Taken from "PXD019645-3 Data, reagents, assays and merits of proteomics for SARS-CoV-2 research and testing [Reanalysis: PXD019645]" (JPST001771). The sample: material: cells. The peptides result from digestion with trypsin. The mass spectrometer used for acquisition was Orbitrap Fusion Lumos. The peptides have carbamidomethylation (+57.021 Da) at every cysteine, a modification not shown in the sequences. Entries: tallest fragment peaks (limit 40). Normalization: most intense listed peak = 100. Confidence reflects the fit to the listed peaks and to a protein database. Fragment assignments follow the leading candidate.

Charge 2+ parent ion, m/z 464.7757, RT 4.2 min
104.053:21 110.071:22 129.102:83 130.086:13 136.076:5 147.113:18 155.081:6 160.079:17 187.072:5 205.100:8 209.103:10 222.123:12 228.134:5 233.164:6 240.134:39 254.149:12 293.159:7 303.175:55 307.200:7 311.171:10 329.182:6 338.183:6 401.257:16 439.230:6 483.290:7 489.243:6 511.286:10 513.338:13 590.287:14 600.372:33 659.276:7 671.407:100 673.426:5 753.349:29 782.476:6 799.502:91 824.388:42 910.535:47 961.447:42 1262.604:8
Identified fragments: [(147.11, "y1+ +K"), (513.34, "y5+"), (600.37, "y6+ +S"), (671.41, "y7+ +A"), (799.50, "y8+ +K"), (329.18, "b3+ +EKA"), (129.10, "y1-H2O+"), (130.09, "y1-NH3+"), (782.48, "y8-NH3+"), (240.13, "b2-H2O+"), (311.17, "b3-H2O+"), (511.29, "b5-H2O+"), (254.15, "int. PGV")]
Proposed sequence: EKASLPGVK
Conf.: almost certain, 99%
Modifications: none
Elemental formula: C41H73N11O13
Monoisotopic mass: 927.5389 Da
Error: -2.2 ppm
Explained intensity: 51%
Bonds covered: 5 of 8
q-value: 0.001
Neutral mass: 927.537 Da
Order not fixed by the main ion series: L5-V8